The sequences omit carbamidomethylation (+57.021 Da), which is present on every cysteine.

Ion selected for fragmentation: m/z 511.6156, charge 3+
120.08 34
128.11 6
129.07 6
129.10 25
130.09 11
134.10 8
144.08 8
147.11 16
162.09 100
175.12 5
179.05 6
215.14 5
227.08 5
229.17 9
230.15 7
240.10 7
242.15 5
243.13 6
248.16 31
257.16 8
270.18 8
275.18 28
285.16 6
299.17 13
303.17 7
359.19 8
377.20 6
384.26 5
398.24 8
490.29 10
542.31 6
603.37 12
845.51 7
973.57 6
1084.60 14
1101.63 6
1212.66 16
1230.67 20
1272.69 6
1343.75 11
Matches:
1. (ac)-FLEQQNKLLETK, 0.80
Peak identities: 120.08 [F immonium] | 129.10 [y1-H2O] | 130.09 [y1-NH3] | 147.11 [y1] | 162.09 [a1] | 215.14 [internal LE-CO] | 230.15 [y2-H2O] | 243.13 [internal LE] | 248.16 [y2] | 275.18 [a2] | 285.16 [b2-H2O] | 303.17 [b2] | 359.19 [y3-H2O] | 377.20 [y3] | 490.29 [y4] | 542.31 [y9-H2O 2+] | 603.37 [y5] | 845.51 [y7] | 973.57 [y8] | 1084.60 [y9-NH3] | 1101.63 [y9] | 1212.66 [y10-H2O] | 1230.67 [y10] | 1343.75 [y11]

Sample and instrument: Sample from Homo sapiens. Conditions of this sample: strain: HEK293T; material: cell lysate pulldown; extract: neutravidin affinity pulldown. The protein sample was treated with trypsin for digestion. Mass spectrometer: Orbitrap Exploris 480. Fragment m/z values are singly charged equivalents where a charge could be assigned, and as recorded otherwise.